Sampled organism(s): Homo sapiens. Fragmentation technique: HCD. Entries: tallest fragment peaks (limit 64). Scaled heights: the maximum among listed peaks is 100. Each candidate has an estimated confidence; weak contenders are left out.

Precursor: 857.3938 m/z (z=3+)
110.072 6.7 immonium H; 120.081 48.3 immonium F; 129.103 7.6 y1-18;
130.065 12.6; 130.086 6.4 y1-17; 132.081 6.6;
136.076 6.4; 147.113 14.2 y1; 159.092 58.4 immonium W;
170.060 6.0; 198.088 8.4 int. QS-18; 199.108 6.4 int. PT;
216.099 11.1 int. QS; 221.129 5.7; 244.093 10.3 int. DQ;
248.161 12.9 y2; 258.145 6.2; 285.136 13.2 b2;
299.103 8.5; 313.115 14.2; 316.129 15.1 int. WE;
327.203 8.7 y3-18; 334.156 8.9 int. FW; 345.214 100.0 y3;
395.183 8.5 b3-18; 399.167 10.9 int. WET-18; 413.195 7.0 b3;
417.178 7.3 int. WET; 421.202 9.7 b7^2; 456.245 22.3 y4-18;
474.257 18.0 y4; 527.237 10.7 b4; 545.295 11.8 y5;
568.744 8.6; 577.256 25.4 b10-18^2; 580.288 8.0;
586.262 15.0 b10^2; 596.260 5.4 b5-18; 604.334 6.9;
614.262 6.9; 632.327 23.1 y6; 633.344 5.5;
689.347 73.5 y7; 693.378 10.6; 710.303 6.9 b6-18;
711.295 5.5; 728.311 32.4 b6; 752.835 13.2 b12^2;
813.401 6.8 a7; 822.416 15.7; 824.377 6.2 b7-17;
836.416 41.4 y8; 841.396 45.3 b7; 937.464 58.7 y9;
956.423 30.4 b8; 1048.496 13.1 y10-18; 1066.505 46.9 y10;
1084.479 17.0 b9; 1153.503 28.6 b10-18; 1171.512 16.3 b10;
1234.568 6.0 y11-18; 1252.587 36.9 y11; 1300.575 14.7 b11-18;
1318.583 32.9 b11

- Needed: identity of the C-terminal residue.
  Lysine, symbol K.

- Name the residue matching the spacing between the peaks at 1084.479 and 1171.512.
  It works out to 87.033, which fits serine (S) (residue mass 87.032).

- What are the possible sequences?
  HFQNSNIDQSFWETFGSAEPTK 0.99

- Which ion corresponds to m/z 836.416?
  Peak m/z 836.416 -> y8: the last 8 residues (FGSAEPTK), charge 1+.

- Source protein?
  ADP-ribosylation factor GTPase-activating protein 1 (ARFGAP1, Q8N6T3), residues 318 to 339.